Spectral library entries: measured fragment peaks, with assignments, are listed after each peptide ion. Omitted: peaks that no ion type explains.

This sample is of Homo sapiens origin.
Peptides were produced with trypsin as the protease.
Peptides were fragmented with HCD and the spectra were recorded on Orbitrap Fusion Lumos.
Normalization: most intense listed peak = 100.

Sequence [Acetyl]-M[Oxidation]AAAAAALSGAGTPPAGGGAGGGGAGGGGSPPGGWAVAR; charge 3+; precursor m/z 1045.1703
BEGIN PEAKS
175.119[7] (y1)
195.112[4] (int PP)
226.118[5] (int PAG)
246.156[10] (y2)
266.150[8] (int PPA)
283.140[2] (int PAGG)
323.171[5] (int PPAG)
345.225[5] (y3)
380.194[3] (int PPAGG)
407.222[5] (y8++)
416.261[7] (y4)
437.215[16] (int PPAGGG)
455.749[32] (y9++)
566.274[4] (int PPGGWA)
602.342[3] (y5)
659.364[5] (y6)
716.385[7] (y7)
813.437[18] (y8)
883.920[3] (y23++)
884.422[3] (y23++ M+1)
893.462[7] (y9-NH3)
910.490[76] (y9)
967.965[6] (y25++)
1007.483[10] (y26-H2O++)
1016.492[100] (y26++)
1054.544[11] (y11)
1095.519[3] (y28++)
1111.566[13] (y12)
1168.588[15] (y13)
1225.608[33] (y14)
1353.667[8] (y16)
1410.688[8] (y17)
1467.709[8] (y18)
1524.734[16] (y19)
1595.770[3] (y20)
1652.793[5] (y21)
1709.813[5] (y22)
1766.834[10] (y23)
1934.924[7] (y25)
END PEAKS
Match probability: 0.98